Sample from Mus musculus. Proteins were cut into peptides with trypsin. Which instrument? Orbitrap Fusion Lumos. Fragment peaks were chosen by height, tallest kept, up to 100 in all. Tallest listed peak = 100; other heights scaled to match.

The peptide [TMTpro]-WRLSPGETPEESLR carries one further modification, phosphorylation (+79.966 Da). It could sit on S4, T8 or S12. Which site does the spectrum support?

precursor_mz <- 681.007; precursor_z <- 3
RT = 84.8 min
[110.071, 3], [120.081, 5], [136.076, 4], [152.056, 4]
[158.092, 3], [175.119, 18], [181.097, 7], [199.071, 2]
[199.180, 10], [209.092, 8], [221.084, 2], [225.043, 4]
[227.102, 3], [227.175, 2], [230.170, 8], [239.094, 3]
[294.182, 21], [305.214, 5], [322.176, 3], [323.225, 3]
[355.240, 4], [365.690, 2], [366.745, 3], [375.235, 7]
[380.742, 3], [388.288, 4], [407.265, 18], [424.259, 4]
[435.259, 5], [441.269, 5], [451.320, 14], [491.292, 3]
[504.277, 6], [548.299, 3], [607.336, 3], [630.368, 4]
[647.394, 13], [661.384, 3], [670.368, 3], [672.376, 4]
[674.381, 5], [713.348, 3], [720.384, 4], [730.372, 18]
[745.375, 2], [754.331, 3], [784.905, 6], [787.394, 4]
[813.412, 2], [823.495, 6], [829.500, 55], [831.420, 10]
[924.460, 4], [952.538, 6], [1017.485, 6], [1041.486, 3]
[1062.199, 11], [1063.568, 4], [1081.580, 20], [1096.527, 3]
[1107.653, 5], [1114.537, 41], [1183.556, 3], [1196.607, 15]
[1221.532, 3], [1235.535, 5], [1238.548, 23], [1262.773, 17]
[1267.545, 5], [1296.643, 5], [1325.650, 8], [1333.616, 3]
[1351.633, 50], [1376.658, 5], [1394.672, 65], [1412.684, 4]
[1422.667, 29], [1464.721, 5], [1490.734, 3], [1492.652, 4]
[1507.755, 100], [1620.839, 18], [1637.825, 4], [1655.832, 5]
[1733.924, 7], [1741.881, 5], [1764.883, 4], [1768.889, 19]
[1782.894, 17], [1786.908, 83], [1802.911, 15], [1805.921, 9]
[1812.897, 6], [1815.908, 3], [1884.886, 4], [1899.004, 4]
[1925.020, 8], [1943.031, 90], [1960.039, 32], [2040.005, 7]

With the modification at S4, the peptide reads [TMTpro]-WRLS[Phospho]PGETPEESLR. For y7 at 831.420, y9 at 1017.485 and y10 at 1114.537, S4 gives a match and placement on T8 gives none. The assignment to S4 agrees with y6 at 730.372, y7 at 831.420 and y10 at 1114.537, while the assignment to S12 does not.

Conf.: 99%
Assignments:
829.500 b4-H3PO4
1114.537 y10
730.372 y6
175.119 y1
647.394 b2
831.420 y7
375.235 y3
504.277 y4
784.905 b11-H3PO4(2+)
1017.485 y9
305.214 tag ion
1296.643 y12-H3PO4
1655.832 b12-H3PO4
720.384 b10-H3PO4(2+)
630.368 b2-NH3
1183.556 y11-H3PO4
1096.527 y10-H2O
380.742 b3(2+)
607.336 b8-H3PO4(2+)
158.092 y1-NH3
713.348 y6-NH3
491.292 b1
365.690 y6(2+)
813.412 y7-H2O